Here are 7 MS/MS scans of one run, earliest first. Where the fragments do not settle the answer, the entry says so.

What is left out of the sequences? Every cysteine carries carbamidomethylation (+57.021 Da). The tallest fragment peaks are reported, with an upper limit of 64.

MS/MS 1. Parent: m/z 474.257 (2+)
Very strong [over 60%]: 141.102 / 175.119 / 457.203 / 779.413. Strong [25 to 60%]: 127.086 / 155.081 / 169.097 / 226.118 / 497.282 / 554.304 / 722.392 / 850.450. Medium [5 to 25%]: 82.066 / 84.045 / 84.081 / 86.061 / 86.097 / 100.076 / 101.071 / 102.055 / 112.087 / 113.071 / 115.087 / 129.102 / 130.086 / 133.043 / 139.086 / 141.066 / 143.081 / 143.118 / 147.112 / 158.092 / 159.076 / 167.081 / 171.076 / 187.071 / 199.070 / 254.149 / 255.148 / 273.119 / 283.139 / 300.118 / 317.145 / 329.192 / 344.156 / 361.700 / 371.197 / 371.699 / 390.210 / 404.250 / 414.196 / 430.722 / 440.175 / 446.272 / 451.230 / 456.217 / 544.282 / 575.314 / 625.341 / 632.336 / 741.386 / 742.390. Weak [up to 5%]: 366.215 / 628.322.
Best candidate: PAGPAGPAGPR
Probability: 99%
Monoisotopic mass: 946.4985 Da
Order not shown by the fragments: P7-A8, G9-P10
Peak assignments: 112.087 imm. R-NH3, 127.086 int GP-CO, 141.102 a2, 155.081 int GP, 158.092 y1-NH3, 169.097 b2, 175.119 y1, 226.118 b3, 255.148 y2-NH3, 283.139 int GPAG, 329.192 y3, 361.700 y8²⁺, 390.210 y9²⁺, 451.230 b6, 497.282 y5, 554.304 y6, 625.341 y7, 722.392 y8, 779.413 y9, 850.450 y10

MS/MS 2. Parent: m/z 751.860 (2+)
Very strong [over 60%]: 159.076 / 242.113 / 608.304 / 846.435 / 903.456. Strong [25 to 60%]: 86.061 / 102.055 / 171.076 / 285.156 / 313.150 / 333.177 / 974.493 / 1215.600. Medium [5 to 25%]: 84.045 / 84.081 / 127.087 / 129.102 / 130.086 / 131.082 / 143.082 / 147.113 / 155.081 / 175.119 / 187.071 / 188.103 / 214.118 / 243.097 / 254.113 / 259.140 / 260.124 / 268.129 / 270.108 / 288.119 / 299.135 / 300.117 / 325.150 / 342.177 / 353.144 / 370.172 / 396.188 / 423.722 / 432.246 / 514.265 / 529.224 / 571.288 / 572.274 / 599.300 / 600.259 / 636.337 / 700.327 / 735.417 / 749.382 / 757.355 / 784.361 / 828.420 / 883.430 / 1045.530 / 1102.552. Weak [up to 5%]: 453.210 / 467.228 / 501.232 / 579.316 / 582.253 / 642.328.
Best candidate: TGEP[+15.9949]GAAGPP[+15.9949]GFVGEK
Probability: 90%
Monoisotopic mass: 1501.7049 Da
Order not shown by the fragments: T1-G2, G14-E15
Peak assignments: 84.045 imm. E-H2O, 84.081 imm. K-NH3, 102.055 imm. E, 127.087 int GP-CO, 129.102 y1-H2O, 130.086 y1-NH3, 131.082 a2, 143.082 int AA, 147.113 y1, 155.081 int GP, 159.076 b2, 171.076 int P[+15.9949]G, 187.071 int GE, 242.113 int P[+15.9949]GA, 243.097 int EP[+15.9949], 260.124 a3, 268.129 int GPP[+15.9949], 270.108 b3-H2O, 288.119 b3, 300.117 int GEP[+15.9949], 313.150 int P[+15.9949]GAA, 325.150 int GPP[+15.9949]G, 333.177 y3, 370.172 int P[+15.9949]GAAG, 423.722 y8²⁺, 432.246 y4, 467.228 int P[+15.9949]GAAGP, 501.232 a6, 514.265 y11-H2O²⁺, 529.224 b6, 571.288 int PP[+15.9949]GFVG, 579.316 y5, 582.253 b7-H2O, 599.300 y13-H2O²⁺, 600.259 b7, 608.304 y13²⁺, 636.337 y6, 749.382 y7, 828.420 y8-H2O, 846.435 y8, 903.456 y9, 974.493 y10, 1045.530 y11, 1102.552 y12, 1215.600 y13

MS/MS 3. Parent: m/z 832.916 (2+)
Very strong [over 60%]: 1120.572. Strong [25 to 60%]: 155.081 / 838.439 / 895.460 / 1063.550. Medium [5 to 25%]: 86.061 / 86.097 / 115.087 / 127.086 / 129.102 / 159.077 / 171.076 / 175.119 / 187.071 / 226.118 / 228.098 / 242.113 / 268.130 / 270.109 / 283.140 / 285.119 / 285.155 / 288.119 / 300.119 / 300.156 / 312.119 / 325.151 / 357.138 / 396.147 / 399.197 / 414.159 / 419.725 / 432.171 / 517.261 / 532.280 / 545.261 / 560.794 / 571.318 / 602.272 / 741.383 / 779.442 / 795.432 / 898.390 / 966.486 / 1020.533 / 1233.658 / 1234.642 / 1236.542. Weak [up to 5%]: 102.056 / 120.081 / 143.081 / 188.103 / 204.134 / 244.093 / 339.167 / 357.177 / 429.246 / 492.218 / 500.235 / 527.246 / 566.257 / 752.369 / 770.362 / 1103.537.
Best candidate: GSTGEIGPAGPP[+15.9949]GP[+15.9949]P[+15.9949]GLR
Probability: 75%
Peak assignments: 86.097 imm. L/I, 102.056 imm. E, 127.086 int GP-CO, 143.081 int P[+15.9949]G-CO, 155.081 int GP, 159.077 int TG, 171.076 int P[+15.9949]G, 175.119 y1, 187.071 int GE, 226.118 int GPA, 228.098 b3-H2O, 268.130 int GPP[+15.9949], 270.109 int TGE-H2O, 283.140 int GPAG, 285.119 b4-H2O, 288.119 int TGE, 300.156 int GEI, 325.151 int GPP[+15.9949]G, 339.167 int AGPP[+15.9949], 357.177 int GEIG, 414.159 b5-H2O, 432.171 b5, 517.261 a6, 527.246 b6-H2O, 532.280 y11²⁺, 545.261 b6, 560.794 y12²⁺, 571.318 y5, 602.272 b7, 741.383 y7, 770.362 b9, 838.439 y8, 895.460 y9, 966.486 y10, 1063.550 y11, 1103.537 y12-NH3, 1120.572 y12, 1233.658 y13

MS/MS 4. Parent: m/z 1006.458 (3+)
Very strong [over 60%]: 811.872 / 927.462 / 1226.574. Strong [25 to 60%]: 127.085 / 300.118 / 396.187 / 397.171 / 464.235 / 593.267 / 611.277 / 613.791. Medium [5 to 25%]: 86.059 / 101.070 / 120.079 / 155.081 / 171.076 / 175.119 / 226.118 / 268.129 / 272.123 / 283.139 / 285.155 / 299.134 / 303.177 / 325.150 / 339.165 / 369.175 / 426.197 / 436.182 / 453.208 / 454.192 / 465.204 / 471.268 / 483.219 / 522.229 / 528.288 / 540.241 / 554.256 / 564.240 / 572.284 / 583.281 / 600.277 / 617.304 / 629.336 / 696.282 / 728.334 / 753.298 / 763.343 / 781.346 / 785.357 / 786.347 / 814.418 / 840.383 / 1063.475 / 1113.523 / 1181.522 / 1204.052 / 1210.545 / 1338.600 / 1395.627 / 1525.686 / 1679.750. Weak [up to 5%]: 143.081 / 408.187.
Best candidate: GPP[+15.9949]GASGAP[+15.9949]GPQGFQGPP[+15.9949]GEP[+15.9949]GEP[+15.9949]GQTGPAGAR
Probability: 65%
Peak assignments: 101.070 imm. Q, 120.079 imm. F, 127.085 a2, 143.081 int P[+15.9949]G-CO, 155.081 b2, 171.076 int P[+15.9949]G, 175.119 y1, 226.118 int PQ, 268.129 b3, 283.139 int GPQ, 299.134 int P[+15.9949]GQ, 300.118 int P[+15.9949]GE, 303.177 y3, 325.150 b4, 339.165 int PP[+15.9949]GA, 396.187 b5, 397.171 int PP[+15.9949]GE, 426.197 int PP[+15.9949]GAS, 453.208 int P[+15.9949]GPQG, 464.235 y10²⁺, 465.204 b6-H2O, 471.268 y5, 483.219 b6, 522.229 b7-H2O, 528.288 y6, 540.241 b7, 554.256 int P[+15.9949]GQTGP, 583.281 a8, 593.267 b8-H2O, 600.277 int P[+15.9949]GPQGF, 611.277 b8, 613.791 y13²⁺, 629.336 y7, 763.343 y16²⁺, 781.346 b10, 811.872 y17²⁺, 814.418 y9, 840.383 y18²⁺, 927.462 y10, 1063.475 b13, 1113.523 y12, 1204.052 y25²⁺, 1210.545 b14, 1226.574 y13, 1338.600 b15, 1395.627 b16, 1525.686 y16, 1679.750 y18

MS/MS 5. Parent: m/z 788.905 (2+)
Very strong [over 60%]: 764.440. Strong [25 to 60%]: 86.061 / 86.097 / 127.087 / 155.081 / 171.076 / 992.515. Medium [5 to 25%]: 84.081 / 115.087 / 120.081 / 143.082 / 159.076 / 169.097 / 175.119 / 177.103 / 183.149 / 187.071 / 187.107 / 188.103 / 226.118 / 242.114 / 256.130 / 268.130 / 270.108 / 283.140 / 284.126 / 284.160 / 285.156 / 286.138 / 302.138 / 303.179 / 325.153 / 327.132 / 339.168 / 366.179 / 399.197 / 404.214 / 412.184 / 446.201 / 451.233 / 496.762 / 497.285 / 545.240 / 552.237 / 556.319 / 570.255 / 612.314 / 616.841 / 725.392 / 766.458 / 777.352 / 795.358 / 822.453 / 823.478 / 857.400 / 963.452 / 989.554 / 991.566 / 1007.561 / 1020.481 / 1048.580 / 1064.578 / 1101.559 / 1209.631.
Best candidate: GETGPAGP[+15.9949]AGPIGPVGAR
Probability: 40%
Peak assignments: 86.097 imm. L/I, 159.076 a2, 175.119 y1, 187.071 b2, 226.118 int GPA, 242.114 int AGP[+15.9949], 256.130 int TGP, 270.108 b3-H2O, 283.140 int GPAG, 303.179 y3, 327.132 b4-H2O, 339.168 int PAGP[+15.9949], 552.237 b7-H2O, 556.319 y6, 570.255 b7, 616.841 y14²⁺, 766.458 y8, 823.478 y9, 1007.561 y11, 1064.578 y12

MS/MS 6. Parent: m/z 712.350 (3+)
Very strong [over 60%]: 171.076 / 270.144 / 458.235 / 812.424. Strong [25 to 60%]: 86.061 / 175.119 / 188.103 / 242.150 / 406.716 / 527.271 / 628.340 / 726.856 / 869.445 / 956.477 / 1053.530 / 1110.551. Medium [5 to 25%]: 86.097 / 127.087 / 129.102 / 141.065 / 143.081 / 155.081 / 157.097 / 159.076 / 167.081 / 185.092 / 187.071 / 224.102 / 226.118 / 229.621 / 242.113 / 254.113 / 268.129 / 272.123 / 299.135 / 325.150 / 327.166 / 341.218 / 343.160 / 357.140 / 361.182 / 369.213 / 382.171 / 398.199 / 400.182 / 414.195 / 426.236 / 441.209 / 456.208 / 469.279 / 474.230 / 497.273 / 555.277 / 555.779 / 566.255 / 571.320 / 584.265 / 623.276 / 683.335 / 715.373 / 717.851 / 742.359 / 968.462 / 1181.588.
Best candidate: GEP[+15.9949]GVVGAP[+15.9949]GTAGPSGPSGLPGER
Probability: 70%
Peak assignments: 86.097 imm. L/I, 127.087 int GP-CO, 129.102 int GV-CO, 143.081 int P[+15.9949]G-CO, 155.081 int GP, 157.097 int GV, 159.076 a2, 171.076 int P[+15.9949]G, 175.119 y1, 185.092 int AP[+15.9949], 187.071 b2, 226.118 int AGP, 229.621 y4²⁺, 242.113 int GAP[+15.9949], 270.144 int P[+15.9949]GV, 272.123 a3, 299.135 int GAP[+15.9949]G, 327.166 int TAGP, 343.160 int AP[+15.9949]GT, 357.140 b4, 361.182 y3, 369.213 int P[+15.9949]GVV, 398.199 y8-NH3²⁺, 400.182 int P[+15.9949]GTAG, 406.716 y8²⁺, 426.236 int P[+15.9949]GVVG, 441.209 y4-NH3, 456.208 b5, 458.235 y4, 497.273 int P[+15.9949]GVVGA, 527.271 y11²⁺, 555.277 b6, 555.779 y12²⁺, 571.320 y5, 628.340 y6, 683.335 b8, 715.373 y7, 717.851 y16-H2O²⁺, 726.856 y16²⁺, 812.424 y8, 869.445 y9, 956.477 y10, 1053.530 y11, 1110.551 y12, 1181.588 y13

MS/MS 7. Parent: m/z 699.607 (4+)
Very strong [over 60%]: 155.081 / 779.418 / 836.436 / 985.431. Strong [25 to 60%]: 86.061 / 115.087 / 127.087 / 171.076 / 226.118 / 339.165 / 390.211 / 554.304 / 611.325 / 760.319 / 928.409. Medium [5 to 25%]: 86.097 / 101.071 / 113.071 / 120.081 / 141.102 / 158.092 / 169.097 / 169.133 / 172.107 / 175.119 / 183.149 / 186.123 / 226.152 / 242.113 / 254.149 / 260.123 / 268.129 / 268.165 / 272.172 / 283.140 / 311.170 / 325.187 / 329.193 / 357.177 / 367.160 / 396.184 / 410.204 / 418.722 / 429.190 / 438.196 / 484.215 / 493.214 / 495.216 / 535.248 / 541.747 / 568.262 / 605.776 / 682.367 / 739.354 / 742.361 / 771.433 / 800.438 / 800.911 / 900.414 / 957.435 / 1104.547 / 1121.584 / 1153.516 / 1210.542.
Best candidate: SGDRGETGPAGPAGPIGPVGARGPAGPQGPR with an M+2 precursor
Probability: 90%
Monoisotopic mass: 2792.4066 Da
Order not shown by the fragments: S1-G8, P15-G17, P18-R22, P27-Q28
Peak assignments: 86.097 imm. L/I, 101.071 imm. Q, 127.087 int GP-CO, 141.102 int PA-CO, 155.081 int GP, 158.092 y1-NH3, 169.097 int PA, 175.119 y1, 226.118 int PQ, 254.149 int GPV, 268.165 int GPI, 272.172 y2, 283.140 int GPQ, 311.170 int GPVG, 325.187 int GPIG, 329.193 y3, 390.211 y8²⁺, 410.204 y9-NH3²⁺, 418.722 y9²⁺, 429.190 b9²⁺, 484.215 b11-H2O²⁺, 541.747 b12²⁺, 554.304 y5, 568.262 b13-H2O²⁺, 605.776 b14²⁺, 611.325 y6, 682.367 y7, 739.354 b17²⁺, 760.319 b8, 779.418 y8, 836.436 y9, 900.414 a10, 928.409 b10, 957.435 a11, 985.431 b11, 1153.516 b13, 1210.542 b14

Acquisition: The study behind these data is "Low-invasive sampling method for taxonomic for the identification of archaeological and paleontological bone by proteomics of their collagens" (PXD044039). The study tests a low-invasive bone sampling method using dermatological skin tape-discs, compared with bag, eraser, swab, buffer and destructive sampling, for collagen-based taxonomic identification of archaeological and paleontological bones. Bone micro-powder is digested and analysed by MALDI FTICR MS and LC-MS/MS. The sample: material: bone. Enzyme used for proteolysis: trypsin. Measurements were performed with Q Exactive Plus as the instrument.